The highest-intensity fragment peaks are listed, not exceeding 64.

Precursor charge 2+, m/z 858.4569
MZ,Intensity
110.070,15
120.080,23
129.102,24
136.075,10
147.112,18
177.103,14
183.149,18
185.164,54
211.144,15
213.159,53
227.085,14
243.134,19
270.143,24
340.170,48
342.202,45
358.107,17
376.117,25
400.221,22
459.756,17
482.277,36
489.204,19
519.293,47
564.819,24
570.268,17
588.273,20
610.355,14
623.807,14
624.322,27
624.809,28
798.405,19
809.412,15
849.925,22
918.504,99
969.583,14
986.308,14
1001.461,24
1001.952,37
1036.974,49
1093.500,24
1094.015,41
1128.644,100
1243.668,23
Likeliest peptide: VLEMDPLPSSKPFQK - very strong
Mods: none
Formula: C78H126N18O23S
Mass error: +1.7 ppm
Explained intensity: 60%
Protein: Spermatid perinuclear RNA-binding protein (STRBP, Q96SI9)
Neutral mass: 1714.899 Da
Peak identities: 1128.644 -> y10 | 918.504 -> y8 | 185.164 -> a2 | 213.159 -> b2 | 519.293 -> y4 | 342.202 -> b3 | 376.117 -> int EMD | 564.819 -> y10²⁺ | 129.102 -> y1-H2O | 1243.668 -> y11 | 120.080 -> immonium F | 400.221 -> int PSSK | 588.273 -> b5 | 243.134 -> int LE | 489.204 -> int LEMD | 798.405 -> b7 | 183.149 -> int PL-CO | 147.112 -> y1 | 459.756 -> y8²⁺ | 358.107 -> int EMD-H2O | 211.144 -> int PL | 610.355 -> int PLPSSK

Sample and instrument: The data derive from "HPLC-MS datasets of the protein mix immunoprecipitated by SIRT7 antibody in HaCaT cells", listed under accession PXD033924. The sample is from Homo sapiens. Sample details: strain: HaCaT; material: keratinocyte cell lysate; medium: DMEM with 10% fetal bovine serum. Protein cleavage by trypsin. Instrument: Orbitrap Fusion, HCD.